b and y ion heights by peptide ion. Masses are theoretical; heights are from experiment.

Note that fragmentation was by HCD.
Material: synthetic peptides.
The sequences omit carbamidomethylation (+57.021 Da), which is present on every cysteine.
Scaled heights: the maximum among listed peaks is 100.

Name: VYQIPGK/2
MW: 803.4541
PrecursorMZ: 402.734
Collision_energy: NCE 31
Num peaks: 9
147.113 7 y1+
204.134 8 y2+
263.139 6 b2+
301.187 100 y3+
353.200 3 y6++
391.198 5 b3+
414.271 13 y4+
542.330 11 y5+
705.393 16 y6+

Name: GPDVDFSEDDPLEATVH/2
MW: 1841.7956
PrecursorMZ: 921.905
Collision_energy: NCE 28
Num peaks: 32
155.081 13 b2+
156.077 63 y1+
255.145 17 y2+
270.108 100 b3+
356.193 22 y3+
369.177 30 b4+
427.230 26 y4+
484.204 42 b5+
556.273 15 y5+
631.272 22 b6+
669.357 3 y6+
680.307 1 y12++
718.304 8 b7+
766.409 65 y7+
787.354 1 y14++
847.347 5 b8+
881.436 20 y8+
893.394 3 y16++
962.374 6 b9+
996.463 21 y9+
1077.401 14 b10+
1125.506 21 y10+
1212.538 51 y11+
1287.538 3 b12+
1359.606 31 y12+
1416.580 3 b13+
1474.633 38 y13+
1487.617 2 b14+
1573.702 5 y14+
1588.665 1 b15+
1687.733 1 b16+
1688.729 5 y15+

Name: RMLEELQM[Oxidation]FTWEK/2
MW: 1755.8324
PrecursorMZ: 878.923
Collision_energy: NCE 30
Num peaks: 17
147.113 67 y1+
276.155 77 y2+
462.235 100 y3+
524.252 40 b8++
530.276 29 b4+
563.282 51 y4+
648.310 41 b10++
659.318 11 b5+
710.351 16 y5+
741.349 11 b11++
772.402 11 b6+
900.461 76 b7+
1047.496 41 b8+
1194.565 42 b9+
1295.612 66 b10+
1481.692 34 b11+
1610.734 31 b12+

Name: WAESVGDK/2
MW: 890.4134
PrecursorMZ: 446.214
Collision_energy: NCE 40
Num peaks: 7
147.113 69 y1+
262.140 34 y2+
319.161 100 y3+
418.230 40 y4+
505.262 48 y5+
634.304 25 y6+
705.341 44 y7+

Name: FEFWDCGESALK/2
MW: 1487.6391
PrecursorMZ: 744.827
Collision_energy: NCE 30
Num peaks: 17
147.113 8 y1+
260.197 7 y2+
277.118 100 b2+
331.234 4 y3+
418.266 15 y4+
424.187 16 b3+
533.237 5 y9++
547.309 2 y5+
604.330 14 y6+
606.771 9 y10++
610.266 4 b4+
725.293 1 b5+
764.361 38 y7+
879.388 88 y8+
1065.467 61 y9+
1212.535 54 y10+
1341.578 4 y11+

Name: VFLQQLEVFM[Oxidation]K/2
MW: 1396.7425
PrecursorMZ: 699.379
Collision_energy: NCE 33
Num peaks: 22
147.113 8 y1+
247.144 100 b2+
294.148 24 y2+
360.228 13 b3+
391.709 1 y6++
441.217 38 y3+
455.739 1 y7++
488.287 4 b4+
519.768 2 y8++
540.285 25 y4+
576.310 2 y9++
616.345 3 b5+
649.844 1 y10++
669.328 24 y5+
729.429 2 b6+
782.412 25 y6+
858.472 3 b7+
910.470 26 y7+
1038.529 16 y8+
1104.609 1 b9+
1151.613 17 y9+
1298.681 2 y10+

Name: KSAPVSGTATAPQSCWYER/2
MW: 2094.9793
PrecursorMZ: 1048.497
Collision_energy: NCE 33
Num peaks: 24
175.119 12 y1+
287.171 14 b3+
304.162 8 y2+
467.225 4 y3+
483.293 10 b5+
570.325 3 b6+
627.346 3 b7+
653.304 4 y4+
728.394 4 b8+
799.431 9 b9+
813.335 3 y5+
896.920 4 b17++
900.367 9 y6+
905.415 20 y16++
940.933 9 y17++
971.516 20 b11+
1125.478 100 y8+
1196.515 33 y9+
1297.563 29 y10+
1368.600 19 y11+
1469.648 3 y12+
1526.669 15 y13+
1613.701 17 y14+
1809.823 3 y16+

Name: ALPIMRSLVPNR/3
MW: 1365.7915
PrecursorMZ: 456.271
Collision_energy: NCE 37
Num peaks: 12
175.119 88 y1+
185.128 22 b2+
193.611 7 y3++
282.181 7 b3+
386.215 60 y3+
441.765 7 b8++
485.283 12 y4+
486.774 62 y8++
543.316 84 y9++
591.842 100 y10++
598.367 9 y5+
685.399 25 y6+

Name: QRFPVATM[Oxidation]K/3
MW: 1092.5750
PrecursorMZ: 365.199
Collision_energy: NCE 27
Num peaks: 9
147.113 31 y1+
216.621 11 b3++
285.167 11 b2+
294.148 13 y2+
395.196 15 y3+
432.235 100 b3+
466.233 52 y4+
565.301 6 y5+
628.357 6 b5+

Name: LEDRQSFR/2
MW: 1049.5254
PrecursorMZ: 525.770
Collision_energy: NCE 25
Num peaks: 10
175.119 11 y1+
243.134 4 b2+
322.187 1 y2+
347.193 39 y5++
404.707 100 y6++
409.219 1 y3+
514.262 3 b4+
537.278 4 y4+
729.353 2 b6+
876.421 12 b7+

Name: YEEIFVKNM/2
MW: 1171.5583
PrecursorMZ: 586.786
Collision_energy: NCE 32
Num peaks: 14
150.058 10 y1+
264.101 20 y2+
293.113 100 b2+
392.196 72 y3+
422.156 57 b3+
491.265 26 y4+
535.240 8 b4+
638.333 38 y5+
682.308 3 b5+
751.417 14 y6+
781.377 2 b6+
880.460 24 y7+
1009.502 7 y8+
1023.515 4 b8+

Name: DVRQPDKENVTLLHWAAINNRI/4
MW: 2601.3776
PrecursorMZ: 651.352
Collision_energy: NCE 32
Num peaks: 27
132.102 78 y1+
215.103 9 b2+
371.204 14 b3+
484.743 42 b8++
499.262 29 b4+
516.289 26 y4+
541.765 21 b9++
547.796 32 y9++
549.293 35 b14+++
591.299 23 b10++
604.338 13 y10++
611.320 39 b15+++
629.373 45 y5+
634.999 17 b16+++
658.678 13 b17+++
696.373 10 b18+++
698.365 22 b12++
700.410 81 y6+
711.342 43 b6+
754.907 34 b13++
760.938 14 y13++
771.447 100 y7+
823.436 60 b14++
824.435 48 b21+++
882.481 15 y15++
957.526 56 y8+
1094.585 11 y9+

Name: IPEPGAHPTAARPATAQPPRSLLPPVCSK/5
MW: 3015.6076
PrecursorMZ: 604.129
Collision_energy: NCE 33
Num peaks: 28
147.113 31 y1+
211.144 26 b2+
234.145 45 y2+
247.126 2 y4++
340.187 8 b3+
344.178 9 y6++
351.682 3 b7++
394.175 47 y3+
493.244 4 y4+
494.261 3 b5+
556.294 6 b17+++
565.298 6 b6+
590.297 19 y5+
675.882 6 y12++
682.714 5 y19+++
687.349 28 y6+
702.040 8 b21+++
706.393 18 y20+++
734.389 7 b15++
739.734 19 b22+++
740.076 42 y21+++
772.427 100 y22+++
818.113 16 y23+++
860.799 13 y25+++
861.472 12 y16++
893.150 52 y26+++
909.998 6 y17++
1158.136 6 y22++

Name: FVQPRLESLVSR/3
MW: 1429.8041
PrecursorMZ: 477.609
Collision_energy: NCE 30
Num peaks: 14
175.119 4 y1+
247.144 8 b2+
262.151 2 y2+
361.219 3 y3+
375.203 1 b3+
474.303 1 y4+
480.285 2 y8++
528.812 64 y9++
561.336 4 y5+
592.841 100 y10++
642.375 30 y11++
690.378 1 y6+
803.462 2 y7+
957.515 1 b8+